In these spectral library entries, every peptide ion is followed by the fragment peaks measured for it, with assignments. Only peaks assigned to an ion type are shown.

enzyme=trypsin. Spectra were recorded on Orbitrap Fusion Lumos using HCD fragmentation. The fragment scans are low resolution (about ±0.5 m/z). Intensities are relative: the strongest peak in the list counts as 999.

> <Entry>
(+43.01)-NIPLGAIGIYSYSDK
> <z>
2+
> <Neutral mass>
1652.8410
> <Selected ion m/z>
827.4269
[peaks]
(158.0 565) "b1"
(243.1 119) "a2"
(271.2 242) "b2"
(349.2 167) "y3"
(368.2 148) "b3"
(512.2 109) "y4"
(538.3 144) "b5"
(587.3 121) "y11(2+)"
(599.3 235) "y5"
(692.7 610) "y13(2+)"
(762.4 414) "y6"
(763.5 191) "y6 iso1"
(818.5 203) "prec-H2O(2+)"
(875.4 145) "y7"
(932.5 999) "y8"
(933.5 388) "y8 iso1"
(1045.5 506) "y9"
(1046.5 245) "y9 iso1"
(1116.6 294) "y10"
(1117.5 232) "y10 iso1"
(1173.6 884) "y11"
(1174.7 496) "y11 iso1"
(1286.7 231) "y12"
(1287.8 204) "y12 iso1"
(1383.7 872) "y13"
(1384.8 600) "y13 iso1"
END
ID confidence: 0.90